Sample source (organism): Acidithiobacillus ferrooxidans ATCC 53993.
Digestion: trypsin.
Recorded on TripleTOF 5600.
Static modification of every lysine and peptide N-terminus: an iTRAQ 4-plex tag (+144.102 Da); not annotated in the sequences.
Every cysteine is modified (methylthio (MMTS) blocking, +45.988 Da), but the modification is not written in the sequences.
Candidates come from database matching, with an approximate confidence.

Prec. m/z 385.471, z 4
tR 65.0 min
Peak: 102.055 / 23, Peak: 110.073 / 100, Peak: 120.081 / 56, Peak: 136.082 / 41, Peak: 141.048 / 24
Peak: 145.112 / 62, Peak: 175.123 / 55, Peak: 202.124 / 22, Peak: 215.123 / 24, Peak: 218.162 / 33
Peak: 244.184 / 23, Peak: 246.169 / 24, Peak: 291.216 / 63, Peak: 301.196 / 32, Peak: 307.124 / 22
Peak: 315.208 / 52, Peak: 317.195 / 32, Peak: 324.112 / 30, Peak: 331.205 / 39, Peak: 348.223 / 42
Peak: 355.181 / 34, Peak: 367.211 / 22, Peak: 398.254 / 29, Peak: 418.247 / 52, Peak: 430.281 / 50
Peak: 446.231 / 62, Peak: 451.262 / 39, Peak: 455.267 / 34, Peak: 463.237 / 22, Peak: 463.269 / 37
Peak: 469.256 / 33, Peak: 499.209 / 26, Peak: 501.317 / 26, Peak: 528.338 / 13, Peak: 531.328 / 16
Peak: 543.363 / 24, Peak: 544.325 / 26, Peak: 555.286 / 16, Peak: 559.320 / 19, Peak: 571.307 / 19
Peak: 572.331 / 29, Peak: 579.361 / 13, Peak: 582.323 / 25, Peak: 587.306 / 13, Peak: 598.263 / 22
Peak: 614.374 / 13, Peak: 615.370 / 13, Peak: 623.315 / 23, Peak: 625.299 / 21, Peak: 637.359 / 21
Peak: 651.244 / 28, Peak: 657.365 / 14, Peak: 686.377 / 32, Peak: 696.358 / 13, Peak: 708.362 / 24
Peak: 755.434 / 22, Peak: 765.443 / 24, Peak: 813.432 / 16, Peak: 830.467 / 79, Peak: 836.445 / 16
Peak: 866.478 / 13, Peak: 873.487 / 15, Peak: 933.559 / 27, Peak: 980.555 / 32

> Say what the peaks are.
y1 at 291.216, y6(2+) at 455.267, y7 at 980.555, b2 at 317.195, b3 at 446.231, b4 at 559.320, y2-NH3 at 430.281, y3-NH3 at 543.363, a1 at 218.162, a3 at 418.247, a4 at 531.328, E immonium at 102.055

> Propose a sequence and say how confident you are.
TAEIAGEYLRK
ID confidence: good

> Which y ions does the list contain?
y1, y6 and y7.

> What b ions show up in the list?
b2, b3 and b4.

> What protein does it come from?
Single-stranded DNA-binding protein (DN052_10540, A0A2W1KNE0), residues 61 to 71; it is shared, with other genes numbering 1.